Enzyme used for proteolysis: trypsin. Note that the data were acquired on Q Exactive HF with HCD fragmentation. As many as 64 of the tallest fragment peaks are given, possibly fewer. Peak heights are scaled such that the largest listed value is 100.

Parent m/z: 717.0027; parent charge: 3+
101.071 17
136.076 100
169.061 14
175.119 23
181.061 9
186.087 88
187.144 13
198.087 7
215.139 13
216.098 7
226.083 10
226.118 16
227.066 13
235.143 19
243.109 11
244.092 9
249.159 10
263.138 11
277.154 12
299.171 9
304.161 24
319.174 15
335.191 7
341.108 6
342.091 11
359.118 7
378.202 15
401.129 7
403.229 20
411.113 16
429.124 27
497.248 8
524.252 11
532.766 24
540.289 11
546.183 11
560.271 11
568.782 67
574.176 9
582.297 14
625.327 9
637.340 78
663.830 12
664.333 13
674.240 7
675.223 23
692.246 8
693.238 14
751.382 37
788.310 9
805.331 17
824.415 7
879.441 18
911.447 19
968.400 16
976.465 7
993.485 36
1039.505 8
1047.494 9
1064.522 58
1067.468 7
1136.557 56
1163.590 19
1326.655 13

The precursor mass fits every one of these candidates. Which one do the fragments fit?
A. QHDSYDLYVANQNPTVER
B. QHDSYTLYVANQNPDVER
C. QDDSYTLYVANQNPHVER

Option C: QDDSYTLYVANQNPHVER. Count the b and y ions that match: 3 for A, 3 for B and 18 for C.

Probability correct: 0.99
Peak annotations:
101.071 a1+
136.076 immonium Y
175.119 y1+
186.087 internal AN
187.144 internal TL-CO
215.139 internal TL
216.098 a2+
226.083 b2-H2O+
227.066 b2-NH3+
235.143 internal YV-CO
243.109 internal NQ
244.092 b2+
249.159 internal LY-CO
263.138 internal YV
277.154 internal LY
304.161 y2+
319.174 y5++
341.108 b3-H2O+
342.091 b3-NH3+
359.118 b3+
378.202 internal YTL
403.229 y3+
429.124 b4-NH3+
497.248 y8++
524.252 y9-NH3++
532.766 y9++
540.289 y4+
582.297 y10++
637.340 y5+
663.830 y11++
664.333 y11++ 13C
692.246 b6-H2O+
693.238 b6-NH3+
751.382 y6+
805.331 b7-H2O+
879.441 y7+
968.400 b8-H2O+
976.465 y8-NH3+
993.485 y8+
1047.494 y9-NH3+
1064.522 y9+
1067.468 b9-H2O+
1163.590 y10+
1326.655 y11+